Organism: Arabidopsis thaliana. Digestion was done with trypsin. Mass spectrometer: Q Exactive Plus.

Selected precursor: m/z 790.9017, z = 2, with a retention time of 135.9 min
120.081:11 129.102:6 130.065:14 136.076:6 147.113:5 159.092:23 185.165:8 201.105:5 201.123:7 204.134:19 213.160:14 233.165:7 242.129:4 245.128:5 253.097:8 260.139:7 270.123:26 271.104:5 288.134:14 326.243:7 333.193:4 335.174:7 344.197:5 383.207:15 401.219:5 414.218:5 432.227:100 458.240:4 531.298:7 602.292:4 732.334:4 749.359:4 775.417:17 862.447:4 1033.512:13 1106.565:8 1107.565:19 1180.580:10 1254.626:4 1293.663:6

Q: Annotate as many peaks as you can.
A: y1 = 147.113, y2 = 204.134, y3 = 335.174, y4 = 432.227, y5 = 531.298, y7 = 775.417, y10 = 1033.512, y11 = 1180.580, y12 = 1293.663, b2 = 288.134, b3 = 401.219, y1-H2O = 129.102, y4-H2O = 414.218, b2-H2O = 270.123, b3-H2O = 383.207, a2 = 260.139, internal PF = 245.128, internal PFV = 344.197, internal NPFV = 458.240, F immonium = 120.081, W immonium = 159.092

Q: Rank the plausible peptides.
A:
1. WTLFGSNPFVPMGK (confidence 0.99)

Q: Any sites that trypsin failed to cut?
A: Count: 0.

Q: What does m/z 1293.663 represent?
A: mz=1293.663; ion=y12; description=the last 12 residues (LFGSNPFVPMGK), charge 1+

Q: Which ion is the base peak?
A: m/z 432.227 is identified as y4, representing the last 4 residues (PMGK), charge 1+.